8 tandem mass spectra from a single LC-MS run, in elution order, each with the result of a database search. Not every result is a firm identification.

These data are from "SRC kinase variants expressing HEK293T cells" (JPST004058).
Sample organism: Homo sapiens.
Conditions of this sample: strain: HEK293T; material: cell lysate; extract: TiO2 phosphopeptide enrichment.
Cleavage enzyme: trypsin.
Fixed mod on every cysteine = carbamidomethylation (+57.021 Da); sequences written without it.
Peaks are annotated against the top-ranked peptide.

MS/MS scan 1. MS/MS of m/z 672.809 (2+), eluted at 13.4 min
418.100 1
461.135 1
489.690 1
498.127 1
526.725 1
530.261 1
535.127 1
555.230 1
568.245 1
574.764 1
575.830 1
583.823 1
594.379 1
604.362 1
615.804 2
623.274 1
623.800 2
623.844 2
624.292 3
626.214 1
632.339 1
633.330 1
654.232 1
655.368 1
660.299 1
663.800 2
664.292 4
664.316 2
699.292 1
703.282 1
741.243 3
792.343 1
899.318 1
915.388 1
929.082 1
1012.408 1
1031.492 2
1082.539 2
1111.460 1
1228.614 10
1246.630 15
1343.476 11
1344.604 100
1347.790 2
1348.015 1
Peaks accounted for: b9 = 1012.408, b10 = 1111.460, parent-18^2+ = 663.800, parent-17^2+ = 664.292, parent = 1344.604
Potential peptides:
  S[+79.9663]QKLGDSESVSK (unlikely)
  SQKLGDS[+79.9663]ESVSK (unlikely)
  SQKLGDSESVS[+79.9663]K (unlikely)
  SQKLGDSES[+79.9663]VSK (unlikely)

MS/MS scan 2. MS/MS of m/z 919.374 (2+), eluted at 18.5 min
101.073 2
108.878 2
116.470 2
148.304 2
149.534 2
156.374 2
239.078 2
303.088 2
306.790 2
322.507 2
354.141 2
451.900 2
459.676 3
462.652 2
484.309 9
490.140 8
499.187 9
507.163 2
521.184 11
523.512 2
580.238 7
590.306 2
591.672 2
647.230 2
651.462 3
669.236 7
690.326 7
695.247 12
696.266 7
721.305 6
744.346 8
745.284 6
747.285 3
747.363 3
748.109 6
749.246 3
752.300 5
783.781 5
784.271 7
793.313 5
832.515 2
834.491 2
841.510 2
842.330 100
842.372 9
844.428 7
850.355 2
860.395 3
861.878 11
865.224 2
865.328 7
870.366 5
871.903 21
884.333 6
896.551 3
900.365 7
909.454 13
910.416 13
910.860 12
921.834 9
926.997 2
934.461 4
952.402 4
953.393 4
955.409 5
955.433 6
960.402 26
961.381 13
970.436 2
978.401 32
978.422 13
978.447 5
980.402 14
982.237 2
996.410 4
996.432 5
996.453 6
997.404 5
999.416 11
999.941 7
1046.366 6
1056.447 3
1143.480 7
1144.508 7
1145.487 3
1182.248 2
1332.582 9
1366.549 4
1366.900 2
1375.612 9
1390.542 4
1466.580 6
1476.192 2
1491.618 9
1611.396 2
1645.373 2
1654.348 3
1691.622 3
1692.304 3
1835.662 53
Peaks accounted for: y6 = 745.284, y7 = 842.330, y8 = 955.409, y9 = 1056.447, y10 = 1143.480, y13 = 1491.618, b4 = 507.163, b6 = 695.247, b9 = 996.410, b15 = 1691.622, y7-98 = 744.346, b4-17 = 490.140, b8-18 = 865.328, b9-18 = 978.401, parent-98^2+ = 870.366, parent-17^2+ = 910.860, b9 isotope = 997.404
Potential peptides:
  MSQCTSSTIPSSS[+79.9663]QEK (possible)
  MSQCTSSTIPSS[+79.9663]SQEK (unlikely)
  MSQCTSSTIPS[+79.9663]SSQEK (unlikely)

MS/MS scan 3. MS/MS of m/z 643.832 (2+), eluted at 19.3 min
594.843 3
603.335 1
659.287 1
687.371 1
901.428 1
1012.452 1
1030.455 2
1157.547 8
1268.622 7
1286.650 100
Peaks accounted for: y4 = 659.287, y6 = 901.428, y7 = 1030.455, y7-18 = 1012.452, parent-98^2+ = 594.843, parent = 1286.650
Potential peptides:
  KKEELY[+79.9663]LQR (probable)
Order not fixed by the main ion series: E4-L5, Y6-R9

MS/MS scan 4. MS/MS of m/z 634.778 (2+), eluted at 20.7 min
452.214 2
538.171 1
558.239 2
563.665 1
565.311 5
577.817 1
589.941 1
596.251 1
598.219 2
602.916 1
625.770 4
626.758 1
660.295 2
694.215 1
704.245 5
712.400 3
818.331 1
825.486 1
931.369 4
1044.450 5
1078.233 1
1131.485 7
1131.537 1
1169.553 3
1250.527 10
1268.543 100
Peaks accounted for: y5 = 704.245, y7 = 931.369, y8 = 1044.450, y9 = 1131.485, b5 = 565.311, parent-18^2+ = 625.770, parent = 1268.543
Potential peptides:
  HSLNIGDY[+79.9663]NR (probable)
Order not fixed by the main ion series: N4-I5, G6-R10

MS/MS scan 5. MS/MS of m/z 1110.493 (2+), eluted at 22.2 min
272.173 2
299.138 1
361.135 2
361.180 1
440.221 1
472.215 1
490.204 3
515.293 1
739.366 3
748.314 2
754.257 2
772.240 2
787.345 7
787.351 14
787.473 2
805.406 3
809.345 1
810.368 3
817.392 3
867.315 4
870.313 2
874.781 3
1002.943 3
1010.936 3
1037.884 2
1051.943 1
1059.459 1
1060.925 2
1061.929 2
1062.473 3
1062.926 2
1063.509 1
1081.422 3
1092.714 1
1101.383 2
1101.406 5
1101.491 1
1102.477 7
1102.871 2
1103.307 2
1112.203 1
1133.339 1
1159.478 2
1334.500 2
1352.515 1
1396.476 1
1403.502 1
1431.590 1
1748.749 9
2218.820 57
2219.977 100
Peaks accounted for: y2 = 272.173, y5 = 515.293, y10 = 1159.478, y17 = 1748.749, y20^2+ = 1010.936, b6 = 472.215, b10 = 810.368, parent-18^2+ = 1101.491, parent = 2219.977
Potential peptides:
  AGASGQPPSGPPGTGNEY[+79.9663]GVSPR (possible)
  AGASGQPPSGPPGT[+79.9663]GNEYGVSPR (unlikely)
  AGASGQPPSGPPGTGNEYGVS[+79.9663]PR (unlikely)

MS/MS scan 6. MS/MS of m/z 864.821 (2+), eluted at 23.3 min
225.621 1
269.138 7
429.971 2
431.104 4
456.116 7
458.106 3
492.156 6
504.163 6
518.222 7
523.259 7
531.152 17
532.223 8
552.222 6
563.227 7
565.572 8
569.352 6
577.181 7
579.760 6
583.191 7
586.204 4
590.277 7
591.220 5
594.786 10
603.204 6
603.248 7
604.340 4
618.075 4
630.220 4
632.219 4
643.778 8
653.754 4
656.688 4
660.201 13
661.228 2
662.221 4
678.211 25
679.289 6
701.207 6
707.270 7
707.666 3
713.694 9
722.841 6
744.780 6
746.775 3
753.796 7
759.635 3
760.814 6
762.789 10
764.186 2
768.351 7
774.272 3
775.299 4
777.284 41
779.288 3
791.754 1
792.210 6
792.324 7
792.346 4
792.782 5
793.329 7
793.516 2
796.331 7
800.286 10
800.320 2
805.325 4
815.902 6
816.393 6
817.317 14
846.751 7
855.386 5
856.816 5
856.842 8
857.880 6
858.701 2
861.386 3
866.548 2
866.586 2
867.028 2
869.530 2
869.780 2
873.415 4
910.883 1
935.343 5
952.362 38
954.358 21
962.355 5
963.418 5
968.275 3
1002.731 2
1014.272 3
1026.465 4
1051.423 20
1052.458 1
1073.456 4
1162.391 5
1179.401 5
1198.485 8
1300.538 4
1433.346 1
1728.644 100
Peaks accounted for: y7 = 792.324, y8 = 952.362, y9 = 1051.423, y10 = 1198.485, b4 = 531.152, b5 = 678.211, b6 = 777.284, b9 = 1179.401, y5-18 = 532.223, y7-17 = 775.299, y8-17 = 935.343, y12-18^2+ = 762.789, b5-18 = 660.201, b9-17 = 1162.391, int Y[+79.9663]TFV = 591.220
Potential peptides:
  GEY[+79.9663]TFVCNQEGCGK (probable)
Order not fixed by the main ion series: G1-T4, N8-Q9, E10-K14

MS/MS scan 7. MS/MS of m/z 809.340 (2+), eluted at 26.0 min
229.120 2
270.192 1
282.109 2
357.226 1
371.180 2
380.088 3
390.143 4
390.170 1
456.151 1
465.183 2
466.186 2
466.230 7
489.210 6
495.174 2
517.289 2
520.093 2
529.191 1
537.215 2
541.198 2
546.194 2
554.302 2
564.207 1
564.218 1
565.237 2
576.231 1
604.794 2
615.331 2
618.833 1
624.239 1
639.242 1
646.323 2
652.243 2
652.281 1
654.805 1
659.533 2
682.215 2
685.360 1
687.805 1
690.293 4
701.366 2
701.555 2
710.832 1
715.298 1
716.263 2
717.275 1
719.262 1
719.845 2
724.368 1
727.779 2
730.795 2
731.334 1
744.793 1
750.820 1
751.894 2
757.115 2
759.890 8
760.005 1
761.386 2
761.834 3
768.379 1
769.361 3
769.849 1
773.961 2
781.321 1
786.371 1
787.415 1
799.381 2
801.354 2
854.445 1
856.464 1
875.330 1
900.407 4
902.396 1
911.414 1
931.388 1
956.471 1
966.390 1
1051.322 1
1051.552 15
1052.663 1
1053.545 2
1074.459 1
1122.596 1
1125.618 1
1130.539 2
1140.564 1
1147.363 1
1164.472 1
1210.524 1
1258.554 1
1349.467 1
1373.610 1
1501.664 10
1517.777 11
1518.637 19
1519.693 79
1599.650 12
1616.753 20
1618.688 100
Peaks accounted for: y2 = 390.143, y3 = 489.210, y5 = 690.293, y7 = 966.390, b2 = 270.192, b3 = 357.226, b5 = 652.281, b9^2+ = 565.237, b5-98 = 554.302, b6-98 = 701.366, b10-18 = 1210.524, b11-17^2+ = 727.779
Potential peptides:
  RLSS[+79.9663]QFENSVY[+79.9663]K (likely)
  RLS[+79.9663]SQFENSVY[+79.9663]K (unlikely)

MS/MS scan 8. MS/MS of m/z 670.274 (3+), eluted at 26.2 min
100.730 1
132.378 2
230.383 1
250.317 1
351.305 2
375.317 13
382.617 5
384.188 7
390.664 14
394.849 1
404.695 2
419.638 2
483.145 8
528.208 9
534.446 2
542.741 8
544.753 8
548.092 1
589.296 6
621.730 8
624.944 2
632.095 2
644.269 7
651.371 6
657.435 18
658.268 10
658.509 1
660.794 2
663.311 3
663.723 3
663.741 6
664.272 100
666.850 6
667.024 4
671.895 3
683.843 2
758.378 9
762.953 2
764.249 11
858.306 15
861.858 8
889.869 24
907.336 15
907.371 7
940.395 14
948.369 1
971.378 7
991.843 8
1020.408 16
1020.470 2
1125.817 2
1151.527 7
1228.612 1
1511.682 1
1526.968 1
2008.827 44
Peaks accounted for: y6 = 858.306, y7 = 971.378, y8^2+ = 542.741, y10^2+ = 660.794, y14^2+ = 889.869, y15^2+ = 940.395, b10 = 1151.527, b8-18 = 907.336, b9-18 = 1020.408, parent-18^3+ = 664.272, parent = 2008.827
Potential peptides:
  ETGGTY[+79.9663]HVILDESHY[+79.9663]K (probable)
Order not fixed by the main ion series: G3-Y6, H7-V8, D11-K16